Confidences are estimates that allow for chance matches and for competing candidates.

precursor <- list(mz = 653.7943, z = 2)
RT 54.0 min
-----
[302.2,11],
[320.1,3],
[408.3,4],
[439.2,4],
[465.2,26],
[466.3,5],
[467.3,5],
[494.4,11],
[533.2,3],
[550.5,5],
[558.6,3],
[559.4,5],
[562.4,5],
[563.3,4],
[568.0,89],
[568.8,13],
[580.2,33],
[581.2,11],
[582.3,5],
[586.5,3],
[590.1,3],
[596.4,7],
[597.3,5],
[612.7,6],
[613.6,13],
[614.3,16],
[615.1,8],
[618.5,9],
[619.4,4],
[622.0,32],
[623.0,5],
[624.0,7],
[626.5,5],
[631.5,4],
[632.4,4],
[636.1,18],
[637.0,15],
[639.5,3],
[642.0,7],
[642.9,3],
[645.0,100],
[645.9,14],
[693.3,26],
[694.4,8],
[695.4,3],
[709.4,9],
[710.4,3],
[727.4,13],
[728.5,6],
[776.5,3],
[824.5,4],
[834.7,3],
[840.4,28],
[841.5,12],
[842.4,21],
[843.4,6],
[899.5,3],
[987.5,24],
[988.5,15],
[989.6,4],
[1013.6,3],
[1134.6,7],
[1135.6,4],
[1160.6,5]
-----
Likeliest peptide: ATFFM[Oxidation]IDGNM[Oxidation]K
Posterior probability: 99%
Monoisotopic mass: 1305.5733 Da
Labelled peaks:
302.2 b3-H2O+
320.1 b3+
408.3 y3+
439.2 a4+
465.2 y4+
466.3 y4+ 13C
467.3 b4+
494.4 y8++
568.0 y9++
580.2 y5+
581.2 y5+ 13C
596.4 b5-H2O+
614.3 b5+
615.1 b5+ 13C
618.5 y10++
645.0 p-H2O++
693.3 y6+
694.4 y6+ 13C
709.4 b6-H2O+
710.4 b6-H2O+ 13C
727.4 b6+
728.5 b6+ 13C
824.5 b7-H2O+
840.4 y7+
841.5 y7+ 13C
842.4 b7+
843.4 b7+ 13C
899.5 b8+
987.5 y8+
988.5 y8+ 13C
1013.6 b9+
1134.6 y9+
1135.6 y9+ 13C
1160.6 b10+

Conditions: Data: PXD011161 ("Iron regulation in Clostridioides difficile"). Organism of origin: Clostridioides difficile 050-P50-2011. Recorded for this sample: material: cells (cytoplasmic proteome); genotype: wild type; treatment: high iron; dose: 15 µM iron; time: exponential growth phase; medium: Clostridium difficile minimal medium (CDMM). For digestion, trypsin was used. Instrument and fragmentation method: LTQ Orbitrap Elite, CID. Expect fragment mass errors of up to 0.5 m/z.